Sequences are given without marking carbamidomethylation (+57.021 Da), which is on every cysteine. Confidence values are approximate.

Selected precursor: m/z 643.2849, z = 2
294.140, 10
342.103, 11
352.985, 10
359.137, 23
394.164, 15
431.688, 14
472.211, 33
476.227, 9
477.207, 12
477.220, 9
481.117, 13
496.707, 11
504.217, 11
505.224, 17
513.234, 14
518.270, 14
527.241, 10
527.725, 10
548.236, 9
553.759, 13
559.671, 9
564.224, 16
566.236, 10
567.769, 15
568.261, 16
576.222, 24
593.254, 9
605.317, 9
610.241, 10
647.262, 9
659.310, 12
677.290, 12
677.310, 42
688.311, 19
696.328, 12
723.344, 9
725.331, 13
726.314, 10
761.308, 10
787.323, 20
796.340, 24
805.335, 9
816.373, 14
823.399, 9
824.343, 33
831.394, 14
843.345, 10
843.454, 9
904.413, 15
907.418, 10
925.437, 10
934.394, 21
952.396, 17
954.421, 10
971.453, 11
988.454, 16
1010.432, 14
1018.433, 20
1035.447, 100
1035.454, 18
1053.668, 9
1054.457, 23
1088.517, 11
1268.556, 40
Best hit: FTAEDIM[+15.9949]QTVD
Assignment confidence: fairly high, 90%
Competing matches: nothing close
Modified residues: oxidation on M7; Chemical formula: C54H84N12O22S; Monoisotopic mass: 1284.5544 Da; Precursor mass error: +0.7 ppm; Explained intensity: 24%; Backbone bonds with an ion: 4 of 10; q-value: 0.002; Order not shown by the fragments: F1-D5, T9-D11
Assigned peaks: 564.224 is b5, 659.310 is b6-H2O, 677.310 is b6, 824.343 is b7, 934.394 is b8-H2O, 952.396 is b8, 1035.447 is b9-H2O

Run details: Taxon: Nicotiana benthamiana. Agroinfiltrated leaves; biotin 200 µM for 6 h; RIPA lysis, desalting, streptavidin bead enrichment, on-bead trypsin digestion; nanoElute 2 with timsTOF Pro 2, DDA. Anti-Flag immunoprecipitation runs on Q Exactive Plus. Conditions of this sample: material: leaf; treatment: TurboID-EYFP-p14 (bait); extract: streptavidin enrichment of biotinylated proteins; dose: 200 µM biotin; time: 40 h post-infiltration plus 6 h biotin; method: timsTOF Pro 2, DDA. The digesting enzyme was trypsin.